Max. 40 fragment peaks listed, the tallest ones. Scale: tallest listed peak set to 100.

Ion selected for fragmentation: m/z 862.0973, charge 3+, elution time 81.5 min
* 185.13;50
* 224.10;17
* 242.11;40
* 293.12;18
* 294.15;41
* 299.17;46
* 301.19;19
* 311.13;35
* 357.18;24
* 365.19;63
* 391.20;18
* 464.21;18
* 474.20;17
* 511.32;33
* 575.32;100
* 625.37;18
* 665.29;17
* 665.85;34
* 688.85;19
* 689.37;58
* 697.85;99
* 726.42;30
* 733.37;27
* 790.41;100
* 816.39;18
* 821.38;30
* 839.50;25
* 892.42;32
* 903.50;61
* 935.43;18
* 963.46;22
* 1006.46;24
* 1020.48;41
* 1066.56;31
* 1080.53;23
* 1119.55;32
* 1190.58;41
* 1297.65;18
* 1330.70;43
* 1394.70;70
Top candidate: AINPESGFFGVAPGSSYLTNPIAM(ox)K, probability 99%
Mods: oxidation on M24 | Molecular formula: C117H178N28O36S | Precursor mass error: +0.8 ppm | Neutral mass: 2583.270 Da | Order not shown by the fragments: A1-I2, P4-F8, G14-S16, P21-I22, M24-K25
Marked peaks: 294.15 [y2+]; 365.19 [y3+]; 575.32 [y5+]; 689.37 [y6+]; 790.41 [y7+]; 903.50 [y8+]; 1066.56 [y9+]; 1297.65 [y12+]; 1394.70 [y13+]; 697.85 [y13++]; 733.37 [y14++]; 185.13 [b2+]; 299.17 [b3+]; 816.39 [b8+]; 963.46 [b9+]; 1020.48 [b10+]; 1119.55 [b11+]; 1190.58 [b12+]; 301.19 [y3-CH4SO+]; 511.32 [y5-CH4SO+]; 625.37 [y6-CH4SO+]; 726.42 [y7-CH4SO+]; 839.50 [y8-CH4SO+]; 1330.70 [y13-CH4SO+]; 665.85 [y13-CH4SO++]; 688.85 [y13-H2O++]; 224.10 [PGS-H2O internal]; 242.11 [PGS internal]; 665.29 [PESGFF internal]

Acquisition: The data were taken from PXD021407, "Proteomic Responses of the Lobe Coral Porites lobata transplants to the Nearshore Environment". organism=Porites lobata. The sample: material: coral fragment; extract: host S9 post-mitochondrial protein fraction, tryptic digest. Digestion enzyme: trypsin. MS/MS on Q Exactive, fragmentation by HCD.